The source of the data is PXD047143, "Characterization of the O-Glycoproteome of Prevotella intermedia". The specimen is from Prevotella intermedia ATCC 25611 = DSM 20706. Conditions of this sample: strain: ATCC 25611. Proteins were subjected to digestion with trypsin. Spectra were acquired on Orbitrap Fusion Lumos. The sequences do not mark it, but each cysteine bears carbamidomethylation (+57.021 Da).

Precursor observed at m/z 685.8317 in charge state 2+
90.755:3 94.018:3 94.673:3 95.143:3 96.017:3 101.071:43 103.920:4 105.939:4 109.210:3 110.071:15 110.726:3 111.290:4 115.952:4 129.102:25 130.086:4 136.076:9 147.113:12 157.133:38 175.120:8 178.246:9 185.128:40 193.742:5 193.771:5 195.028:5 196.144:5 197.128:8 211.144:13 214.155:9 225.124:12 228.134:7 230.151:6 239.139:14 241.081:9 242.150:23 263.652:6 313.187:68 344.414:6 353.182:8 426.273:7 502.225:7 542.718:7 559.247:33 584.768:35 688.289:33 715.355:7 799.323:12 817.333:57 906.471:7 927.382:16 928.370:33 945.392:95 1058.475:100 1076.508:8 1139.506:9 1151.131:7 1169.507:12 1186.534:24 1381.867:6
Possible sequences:
- ALQIQEEGTEN[-17.0265]R	0.70
Precursor neutral mass: 1369.649 Da
Explained peaks: 175.120 -> y1, 502.225 -> y4, 559.247 -> y5, 688.289 -> y6, 817.333 -> y7, 945.392 -> y8, 1058.475 -> y9, 1186.534 -> y10, 185.128 -> b2, 313.187 -> b3, 426.273 -> b4, 799.323 -> y7-H2O, 927.382 -> y8-H2O, 928.370 -> y8-NH3, 1169.507 -> y10-NH3, 584.768 -> y10-H2O++, 157.133 -> a2, 214.155 -> internal LQ-CO, 242.150 -> internal LQ, 101.071 -> imm Q